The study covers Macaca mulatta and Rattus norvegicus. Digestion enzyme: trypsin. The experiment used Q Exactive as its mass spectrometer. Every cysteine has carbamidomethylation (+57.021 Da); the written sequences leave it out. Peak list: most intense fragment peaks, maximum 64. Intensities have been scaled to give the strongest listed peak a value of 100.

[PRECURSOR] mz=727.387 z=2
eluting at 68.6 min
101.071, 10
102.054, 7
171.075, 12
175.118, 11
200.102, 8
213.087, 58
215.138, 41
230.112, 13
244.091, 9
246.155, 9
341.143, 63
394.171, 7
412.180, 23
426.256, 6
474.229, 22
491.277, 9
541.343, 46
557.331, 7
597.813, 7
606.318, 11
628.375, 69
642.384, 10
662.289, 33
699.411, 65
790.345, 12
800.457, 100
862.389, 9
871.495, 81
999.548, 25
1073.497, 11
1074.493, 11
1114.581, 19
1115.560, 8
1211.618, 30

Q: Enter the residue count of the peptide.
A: Peptide length = 14 residues.

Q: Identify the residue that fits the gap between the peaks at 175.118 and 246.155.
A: For a gap of 71.037, the match is alanine (A), with residue mass 71.037.

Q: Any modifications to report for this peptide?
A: Modifications to report: none.

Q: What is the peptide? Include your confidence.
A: ELPDQATASPVVAR [99%]

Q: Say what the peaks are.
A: immonium Q at 101.07; a_1 at 102.05; y_1 at 175.12; internal QA at 200.10; internal PD at 213.09; a_2 at 215.14; internal DQ at 244.09; y_2 at 246.16; internal PDQ at 341.14; internal PDQA at 412.18; y_10-H2O^2+ at 491.28; y_5 at 541.34; y_12^2+ at 606.32; y_6 at 628.38; y_7 at 699.41; y_8 at 800.46; y_9 at 871.50; y_10 at 999.55; y_11 at 1114.58

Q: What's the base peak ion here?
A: The ion y_8 accounts for m/z 800.457: the last 8 residues (TASPVVAR), charge 1+.

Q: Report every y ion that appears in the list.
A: y1, y2, y5, y6, y7, y8, y9, y10, y11 and y12.